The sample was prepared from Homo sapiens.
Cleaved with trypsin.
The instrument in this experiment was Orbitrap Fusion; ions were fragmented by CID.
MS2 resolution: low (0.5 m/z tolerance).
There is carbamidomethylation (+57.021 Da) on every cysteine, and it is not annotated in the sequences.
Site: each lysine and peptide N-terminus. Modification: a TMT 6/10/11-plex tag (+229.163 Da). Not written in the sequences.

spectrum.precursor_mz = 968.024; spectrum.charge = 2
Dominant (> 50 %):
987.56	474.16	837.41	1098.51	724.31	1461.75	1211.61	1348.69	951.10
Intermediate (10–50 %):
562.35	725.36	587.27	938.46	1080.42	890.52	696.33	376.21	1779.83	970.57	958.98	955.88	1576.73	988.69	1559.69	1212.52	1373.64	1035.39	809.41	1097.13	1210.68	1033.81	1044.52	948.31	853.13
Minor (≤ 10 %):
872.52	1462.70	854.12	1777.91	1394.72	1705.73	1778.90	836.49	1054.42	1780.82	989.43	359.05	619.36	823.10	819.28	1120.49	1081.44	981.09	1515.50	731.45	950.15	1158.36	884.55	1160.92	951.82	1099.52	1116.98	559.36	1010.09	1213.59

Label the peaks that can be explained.
y(1)+ +K = 376.21, y(2)+ +W = 562.35, y(4)+ +FY = 872.52, y(6)+ +EP = 1098.51, y(7)+ +L = 1211.61, y(8)+ +H = 1348.69, y(9)+ +L = 1461.75, y(9)++ = 731.45, y(10)+ +D = 1576.73, b(2)+ +ED = 474.16, b(3)+ +L = 587.27, b(4)+ +H = 724.31, b(5)+ +L = 837.41, b(8)+ +EPF = 1210.68, b(9)+ +Y = 1373.64, b(10)+ +W = 1559.69, y(6)-H2O+ = 1080.42, b(5)-H2O+ = 819.28, a(3)+ = 559.36, a(4)+ = 696.33, a(5)+ = 809.41, a(6)+ = 938.46, precursor-H2O++ = 958.98, y(6)+ isotope = 1099.52, y(7)+ isotope = 1212.52, y(9)+ isotope = 1462.70

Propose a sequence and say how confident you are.
EDLHLEPFYWK (almost certain, 99%)

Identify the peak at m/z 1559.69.
Peak m/z 1559.69 -> b(10)+: the first 10 residues (EDLHLEPFYW), charge 1+.

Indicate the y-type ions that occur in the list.
y1, y2, y4, y6, y7, y8, y9 and y10.